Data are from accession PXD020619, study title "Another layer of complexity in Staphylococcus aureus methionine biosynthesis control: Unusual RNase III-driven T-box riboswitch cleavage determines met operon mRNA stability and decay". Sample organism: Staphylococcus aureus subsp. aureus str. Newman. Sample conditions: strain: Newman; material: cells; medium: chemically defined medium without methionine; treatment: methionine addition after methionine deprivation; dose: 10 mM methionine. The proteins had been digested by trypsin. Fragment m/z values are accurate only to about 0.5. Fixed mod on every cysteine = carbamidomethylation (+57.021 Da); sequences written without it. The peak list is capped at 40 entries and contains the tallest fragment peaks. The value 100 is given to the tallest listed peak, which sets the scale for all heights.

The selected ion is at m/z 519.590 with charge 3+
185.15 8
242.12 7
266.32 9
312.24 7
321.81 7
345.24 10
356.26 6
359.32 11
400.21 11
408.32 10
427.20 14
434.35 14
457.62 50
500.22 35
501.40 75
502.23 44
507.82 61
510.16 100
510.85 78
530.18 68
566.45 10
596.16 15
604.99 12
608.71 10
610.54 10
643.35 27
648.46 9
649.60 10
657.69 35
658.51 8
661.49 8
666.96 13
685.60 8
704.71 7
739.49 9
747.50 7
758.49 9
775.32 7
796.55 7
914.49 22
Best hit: R(+10.01)QIYNNDISEER(+10.01)
Probability correct: 99%
Elemental formula: C51[13C]12H101N13[15N]8O24
Backbone bonds with an ion: 6 of 11
Organism: Staphylococcus aureus
Annotation:
ion	m/z
y1	185.15
b6(2+)	400.21
b3	408.32
b7(2+)	457.62
y4	530.18
y9-H2O(2+)	566.45
y5	643.35
b5	685.60
y6	758.49
b7	914.49